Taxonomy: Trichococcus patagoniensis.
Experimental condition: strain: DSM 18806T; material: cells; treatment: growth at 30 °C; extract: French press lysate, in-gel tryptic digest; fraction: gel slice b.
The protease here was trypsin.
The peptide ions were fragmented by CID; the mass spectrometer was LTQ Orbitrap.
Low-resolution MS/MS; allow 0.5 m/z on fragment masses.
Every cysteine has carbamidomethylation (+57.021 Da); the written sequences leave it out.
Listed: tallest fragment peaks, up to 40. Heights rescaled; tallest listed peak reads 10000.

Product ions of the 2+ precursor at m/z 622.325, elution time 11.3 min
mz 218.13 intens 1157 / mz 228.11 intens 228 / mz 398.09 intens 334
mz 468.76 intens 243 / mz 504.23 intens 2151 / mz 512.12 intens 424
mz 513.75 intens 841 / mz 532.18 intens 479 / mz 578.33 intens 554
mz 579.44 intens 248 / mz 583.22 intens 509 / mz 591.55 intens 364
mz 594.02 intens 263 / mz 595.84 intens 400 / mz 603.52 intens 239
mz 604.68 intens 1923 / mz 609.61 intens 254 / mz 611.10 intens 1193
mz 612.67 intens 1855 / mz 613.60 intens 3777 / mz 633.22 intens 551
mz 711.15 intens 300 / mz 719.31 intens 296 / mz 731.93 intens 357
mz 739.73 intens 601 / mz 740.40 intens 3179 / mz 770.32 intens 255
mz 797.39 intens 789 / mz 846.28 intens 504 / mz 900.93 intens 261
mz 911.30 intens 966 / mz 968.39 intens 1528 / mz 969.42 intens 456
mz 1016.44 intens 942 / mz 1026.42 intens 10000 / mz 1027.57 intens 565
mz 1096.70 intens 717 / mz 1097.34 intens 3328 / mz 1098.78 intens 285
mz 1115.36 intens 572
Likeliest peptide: ARGINVEGNDAK, near certain, 99%
Mods: none
Formula: C50H86N18O19
Bonds covered: 9 of 11
Protein match: Glutamate synthase (NADH) small subunit (C8U37_10540, A0A2T5IMU9)
Residues: 249-260
Taxon: Trichococcus patagoniensis
Precursor neutral mass: 1242.635 Da
Order not fixed by the main ion series: A1-R2, G3-I4
Peak assignments:
  218.13 y2+
  228.11 b2+
  398.09 b4+
  504.23 y5+
  512.12 b5+
  513.75 b10++
  583.22 a6+
  611.10 b6+
  613.60 parent-H2O++
  633.22 y6+
  740.40 b7+
  797.39 b8+
  846.28 y8+
  911.30 b9+
  1016.44 y10+
  1026.42 b10+
  1027.57 b10+ iso1
  1097.34 b11+